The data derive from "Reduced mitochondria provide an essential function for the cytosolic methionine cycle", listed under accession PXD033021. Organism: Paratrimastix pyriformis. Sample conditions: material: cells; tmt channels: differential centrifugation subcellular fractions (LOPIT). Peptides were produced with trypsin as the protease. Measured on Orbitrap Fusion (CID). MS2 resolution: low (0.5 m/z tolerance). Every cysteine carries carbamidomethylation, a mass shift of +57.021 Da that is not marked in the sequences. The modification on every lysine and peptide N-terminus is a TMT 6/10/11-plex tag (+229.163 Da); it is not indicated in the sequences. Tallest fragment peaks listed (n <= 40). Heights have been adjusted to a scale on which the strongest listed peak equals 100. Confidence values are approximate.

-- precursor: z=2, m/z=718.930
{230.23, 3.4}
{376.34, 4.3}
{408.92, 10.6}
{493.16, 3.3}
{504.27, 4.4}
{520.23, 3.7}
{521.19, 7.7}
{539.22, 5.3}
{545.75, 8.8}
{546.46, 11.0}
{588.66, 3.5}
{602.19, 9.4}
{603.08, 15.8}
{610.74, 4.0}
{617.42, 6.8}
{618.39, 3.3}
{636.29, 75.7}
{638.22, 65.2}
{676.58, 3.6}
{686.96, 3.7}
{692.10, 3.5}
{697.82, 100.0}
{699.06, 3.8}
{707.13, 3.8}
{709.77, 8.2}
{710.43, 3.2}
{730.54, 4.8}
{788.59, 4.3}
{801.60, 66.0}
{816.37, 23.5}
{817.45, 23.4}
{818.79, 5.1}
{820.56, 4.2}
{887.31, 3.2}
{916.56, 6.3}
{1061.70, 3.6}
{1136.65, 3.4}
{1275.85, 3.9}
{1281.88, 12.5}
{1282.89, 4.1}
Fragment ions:
mz,ion
376.34,y1
504.27,y2
617.42,y3
730.54,y4
801.60,y5
1136.65,y8
521.19,b3
636.29,b4
820.56,b6
493.16,a3
709.77,p-H2O^2+
Proposed peptide: AGYN[+0.9840]ALLQK [almost certain]
Modifications: deamidation on N4
Calculated monoisotopic mass: 1435.8441 Da
Backbone bonds with an ion: 7 of 8
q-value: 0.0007
Species: Paratrimastix pyriformis
Observed mass: 1435.845 Da
Order not fixed by the main ion series: G2-Y3